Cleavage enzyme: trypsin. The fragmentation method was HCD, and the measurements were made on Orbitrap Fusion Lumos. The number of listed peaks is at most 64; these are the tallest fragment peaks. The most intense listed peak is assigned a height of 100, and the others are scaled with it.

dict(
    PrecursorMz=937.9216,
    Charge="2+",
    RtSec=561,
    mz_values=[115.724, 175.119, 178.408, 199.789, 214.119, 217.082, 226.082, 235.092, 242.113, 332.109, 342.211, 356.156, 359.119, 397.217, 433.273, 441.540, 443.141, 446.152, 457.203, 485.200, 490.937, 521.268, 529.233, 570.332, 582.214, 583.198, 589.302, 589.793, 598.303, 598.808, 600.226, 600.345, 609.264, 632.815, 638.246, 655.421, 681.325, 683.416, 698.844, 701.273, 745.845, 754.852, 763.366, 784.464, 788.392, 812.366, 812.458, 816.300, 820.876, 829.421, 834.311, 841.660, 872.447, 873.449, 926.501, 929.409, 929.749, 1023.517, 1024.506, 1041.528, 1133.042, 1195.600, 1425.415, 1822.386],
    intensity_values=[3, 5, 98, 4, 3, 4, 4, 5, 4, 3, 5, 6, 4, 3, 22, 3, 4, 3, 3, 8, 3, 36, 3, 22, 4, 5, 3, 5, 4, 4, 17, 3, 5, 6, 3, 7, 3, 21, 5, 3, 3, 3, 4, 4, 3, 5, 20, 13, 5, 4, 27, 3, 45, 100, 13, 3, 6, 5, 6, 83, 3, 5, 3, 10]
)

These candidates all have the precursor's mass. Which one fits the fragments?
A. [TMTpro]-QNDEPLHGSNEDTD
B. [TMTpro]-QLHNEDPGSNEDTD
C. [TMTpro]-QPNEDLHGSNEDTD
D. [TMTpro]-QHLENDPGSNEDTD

(D)
Matches among the b and y ions: 7 for A, 11 for B, 7 for C and 13 for D.

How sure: very high, 99%
Fragment annotation: b6 at 1041.528 | y8 at 834.311 | b2 at 570.332 | b1 at 433.273 | b3 at 683.416 | b4 at 812.458 | internal PGSNED at 600.226 | b5 at 926.501 | y8-H2O at 816.300 | internal PGSNE at 485.200 | a3 at 655.421 | internal PGSN at 356.156 | b6-NH3 at 1024.506 | b9-H2O++ at 632.815 | b12++ at 820.876 | b8 at 1195.600 | b12-NH3++ at 812.366 | b8-NH3++ at 589.793 | b10++ at 698.844 | y2 at 235.092 | b6-H2O at 1023.517 | b11++ at 763.366 | y2-H2O at 217.082 | a4 at 784.464 | internal PGS at 242.113 | internal END at 359.119 | b8++ iso1 at 598.808 | b8++ at 598.303 | parent-NH3++ at 929.409 | b11-NH3++ at 754.852 | internal SNED at 446.152 | b8-H2O++ at 589.302 | y3-H2O at 332.109